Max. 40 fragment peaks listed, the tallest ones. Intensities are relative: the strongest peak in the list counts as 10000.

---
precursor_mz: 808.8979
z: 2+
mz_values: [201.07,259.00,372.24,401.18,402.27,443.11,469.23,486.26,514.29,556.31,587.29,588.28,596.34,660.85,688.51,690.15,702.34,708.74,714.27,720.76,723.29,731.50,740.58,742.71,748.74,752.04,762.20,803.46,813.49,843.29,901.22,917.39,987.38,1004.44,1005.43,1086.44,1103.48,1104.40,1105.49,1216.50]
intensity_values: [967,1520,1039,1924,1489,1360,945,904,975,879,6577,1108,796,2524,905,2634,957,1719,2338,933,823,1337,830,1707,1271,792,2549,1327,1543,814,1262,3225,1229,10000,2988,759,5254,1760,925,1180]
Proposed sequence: AAEELVSNTDGQNIR
ID confidence: 0.99
Modifications: none
Molecular formula: C65H109N21O27
Protein: DUF4347 domain-containing protein (Tery_4419, Q10WG7)
Location: 570-584
Residues whose order the peaks leave open: A1-E4, G11-R15
Peak assignments:
- 401.18: b4+
- 486.26: a5+
- 514.29: b5+
- 587.29: y5+
- 588.28: y5+ isotope
- 596.34: b6-NH3+
- 702.34: y6+
- 803.46: y7+
- 917.39: y8+
- 987.38: y9-NH3+
- 1004.44: y9+
- 1005.43: y9+ isotope
- 1086.44: y10-NH3+
- 1103.48: y10+
- 1104.40: y10+ isotope
- 1216.50: y11+

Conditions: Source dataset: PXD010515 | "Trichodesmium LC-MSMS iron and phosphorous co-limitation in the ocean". Species of origin: Trichodesmium erythraeum IMS101. Trichodesmium erythraeum IMS101 was grown under replete, iron-limited, phosphorus-limited and Fe/P co-limited conditions. Cell lines had been selected under 380 or 750 ppm CO2 for about 7 years. The study compares label-free proteomes across nutrient and CO2 treatments with three biological replicates each. Experimental condition: strain: IMS101. Proteolysis was carried out with trypsin. Mass spectrometer: Orbitrap Fusion. Low-resolution MS/MS; allow 0.5 m/z on fragment masses.